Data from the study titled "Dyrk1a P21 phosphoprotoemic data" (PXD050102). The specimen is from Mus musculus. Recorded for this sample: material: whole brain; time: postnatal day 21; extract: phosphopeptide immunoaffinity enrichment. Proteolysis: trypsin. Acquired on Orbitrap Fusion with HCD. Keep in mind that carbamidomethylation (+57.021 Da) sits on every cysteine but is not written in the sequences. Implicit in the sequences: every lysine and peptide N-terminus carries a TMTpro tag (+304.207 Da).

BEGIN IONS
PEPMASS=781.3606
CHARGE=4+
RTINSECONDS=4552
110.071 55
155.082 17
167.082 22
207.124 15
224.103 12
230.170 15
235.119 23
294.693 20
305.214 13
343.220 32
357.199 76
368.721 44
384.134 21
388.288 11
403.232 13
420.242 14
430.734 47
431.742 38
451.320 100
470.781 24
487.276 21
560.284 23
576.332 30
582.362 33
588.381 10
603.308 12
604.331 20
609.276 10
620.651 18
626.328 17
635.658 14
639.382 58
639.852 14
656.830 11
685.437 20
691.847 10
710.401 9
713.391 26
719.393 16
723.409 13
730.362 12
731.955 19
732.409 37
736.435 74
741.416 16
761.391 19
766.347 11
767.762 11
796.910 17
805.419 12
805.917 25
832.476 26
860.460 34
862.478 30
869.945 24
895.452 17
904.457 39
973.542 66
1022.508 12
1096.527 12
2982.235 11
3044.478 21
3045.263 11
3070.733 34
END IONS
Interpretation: DGVHFLPHASSSAQS(+79.97)PCGS(+79.97)PGMK - likely, 70% / DGVHFLPHASSS(+79.97)AQSPCGS(+79.97)PGMK - long shot, 10% / DGVHFLPHASS(+79.97)SAQSPCGS(+79.97)PGMK - long shot, 10% / DGVHFLPHAS(+79.97)SSAQSPCGS(+79.97)PGMK - long shot, 5%
The fragments leave the site open.
Protein: Girdin (Ccdc88a, Q5SNZ0)
Protein positions: 219-241
Precursor neutral mass: 3121.413 Da
Annotated peaks (best match): 451.320 y1+, 582.362 y2+, 639.382 y3+, 736.435 y4+, 368.721 y4++, 609.276 y8++, 420.242 b1+, 576.332 b3+, 713.391 b4+, 357.199 b4++, 860.460 b5+, 430.734 b5++, 973.542 b6+, 487.276 b6++, 604.331 b8++, 639.852 b9++, 805.917 b13++, 869.945 b14++, 403.232 y5-H3PO4++, 862.478 y6-H3PO4+, 431.742 y6-H3PO4++, 1022.508 y7-H3PO4+, 560.284 y8-H3PO4++, 761.391 b12-H2O++, 796.910 b13-H2O++, 904.457 b15-H3PO4++, 155.082 int PG, 207.124 int PH-CO, 235.119 int PH, 110.071 imm. H, 305.214 whole tag